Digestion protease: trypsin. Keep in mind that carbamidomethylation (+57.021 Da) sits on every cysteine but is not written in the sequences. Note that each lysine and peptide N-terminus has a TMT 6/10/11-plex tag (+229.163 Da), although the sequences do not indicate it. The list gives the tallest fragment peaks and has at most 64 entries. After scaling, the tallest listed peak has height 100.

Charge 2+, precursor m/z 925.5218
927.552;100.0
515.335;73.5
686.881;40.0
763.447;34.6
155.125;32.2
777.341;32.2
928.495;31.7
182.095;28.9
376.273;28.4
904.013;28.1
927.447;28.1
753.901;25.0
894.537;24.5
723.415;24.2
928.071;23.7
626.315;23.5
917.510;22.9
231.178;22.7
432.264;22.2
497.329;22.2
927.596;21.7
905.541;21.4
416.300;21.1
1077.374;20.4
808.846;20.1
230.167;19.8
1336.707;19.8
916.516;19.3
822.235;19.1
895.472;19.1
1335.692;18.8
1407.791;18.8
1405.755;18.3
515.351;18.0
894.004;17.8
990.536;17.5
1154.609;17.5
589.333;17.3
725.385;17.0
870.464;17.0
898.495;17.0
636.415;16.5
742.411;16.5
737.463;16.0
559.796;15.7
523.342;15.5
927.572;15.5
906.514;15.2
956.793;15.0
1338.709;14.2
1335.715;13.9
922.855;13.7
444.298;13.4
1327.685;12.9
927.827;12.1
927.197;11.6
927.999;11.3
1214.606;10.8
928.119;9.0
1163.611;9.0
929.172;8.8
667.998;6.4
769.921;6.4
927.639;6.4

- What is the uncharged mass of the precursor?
  M = (m/z − 1.00728) × 2 = 1849.029 Da.

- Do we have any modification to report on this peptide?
  No, none.

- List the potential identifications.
  LTAPEEGGETIFK
P(correct): 99%

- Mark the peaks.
  376.273 y(1), 523.342 y(2), 636.415 y(3), 737.463 y(4), 1335.692 y(10), 444.298 b(2), 515.335 b(3), 870.464 b(6), 1214.606 b(10), 1327.685 b(11), 906.514 y(6)-NH3, 497.329 b(3)-H2O, 723.415 b(5)-H2O, 416.300 a(2), 916.516 p-H2O^2+, 230.167 cleaved tag, 1336.707 y(10) isotope